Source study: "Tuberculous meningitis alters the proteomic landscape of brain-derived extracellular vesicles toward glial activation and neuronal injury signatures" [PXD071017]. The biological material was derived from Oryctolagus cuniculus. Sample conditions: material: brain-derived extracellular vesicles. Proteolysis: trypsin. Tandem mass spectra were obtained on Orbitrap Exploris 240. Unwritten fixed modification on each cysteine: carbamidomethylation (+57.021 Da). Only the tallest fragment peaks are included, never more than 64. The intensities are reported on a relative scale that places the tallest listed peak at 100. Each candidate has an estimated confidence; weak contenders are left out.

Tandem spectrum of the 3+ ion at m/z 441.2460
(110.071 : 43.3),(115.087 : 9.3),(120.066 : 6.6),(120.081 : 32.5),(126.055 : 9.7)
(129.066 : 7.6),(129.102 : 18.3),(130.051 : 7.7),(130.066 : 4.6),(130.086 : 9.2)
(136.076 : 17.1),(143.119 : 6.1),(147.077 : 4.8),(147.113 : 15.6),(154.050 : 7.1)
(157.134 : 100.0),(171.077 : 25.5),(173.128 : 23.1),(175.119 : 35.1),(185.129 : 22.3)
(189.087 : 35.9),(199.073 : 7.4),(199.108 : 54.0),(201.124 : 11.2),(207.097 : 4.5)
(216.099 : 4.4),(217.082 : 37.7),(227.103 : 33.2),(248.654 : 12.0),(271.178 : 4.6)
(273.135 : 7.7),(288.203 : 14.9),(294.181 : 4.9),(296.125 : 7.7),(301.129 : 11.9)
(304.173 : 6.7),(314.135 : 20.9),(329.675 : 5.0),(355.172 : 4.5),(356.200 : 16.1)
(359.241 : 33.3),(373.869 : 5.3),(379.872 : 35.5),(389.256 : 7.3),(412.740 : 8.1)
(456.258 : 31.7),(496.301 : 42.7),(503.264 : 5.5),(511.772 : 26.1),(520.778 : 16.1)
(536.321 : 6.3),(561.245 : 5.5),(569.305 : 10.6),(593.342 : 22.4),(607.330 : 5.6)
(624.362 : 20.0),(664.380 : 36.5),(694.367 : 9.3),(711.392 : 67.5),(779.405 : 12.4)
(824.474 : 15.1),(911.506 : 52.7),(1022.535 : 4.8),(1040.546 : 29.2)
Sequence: ALPESLSQHALR
Estimated probability: 99%
Chemical formula: C57H96N18O18 | Precursor mass error: +0.9 ppm | Intensity explained: 67% | Bond coverage: 10 of 11 | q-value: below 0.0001 | Source protein: Dimethylarginine dimethylaminohydrolase 1 (DDAH1, G1SNI4) | Residues: 71-82 | Precursor neutral mass: 1320.716 Da | Residues whose order the peaks leave open: A1-L2
Peak labels: {"y1": 175.119, "y2": 288.203, "y3": 359.241, "y4": 496.301, "y4^2+": 248.654, "y5": 624.362, "y6": 711.392, "y6^2+": 356.200, "y7": 824.474, "y7^2+": 412.740, "y8": 911.506, "y8^2+": 456.258, "y9": 1040.546, "y9^2+": 520.778, "y10^2+": 569.305, "y10^3+": 379.872, "b2": 185.129, "y2-17": 271.178, "y5-17": 607.330, "y5-17^2+": 304.173, "y6-17": 694.367, "y9-18": 1022.535, "y9-18^2+": 511.772, "a2": 157.134, "internal-SL-28": 173.128, "internal-PE-28": 199.108, "internal-SL": 201.124, "internal-SQ": 216.099, "internal-PE": 227.103, "internal-PES-18": 296.125, "internal-PES": 314.135, "immonium H": 110.071}
Probable co-eluting peptide: TDAGFTLR [z=2] - b2 217.082, y4 536.321, y5 593.342, y6 664.380, y7 779.405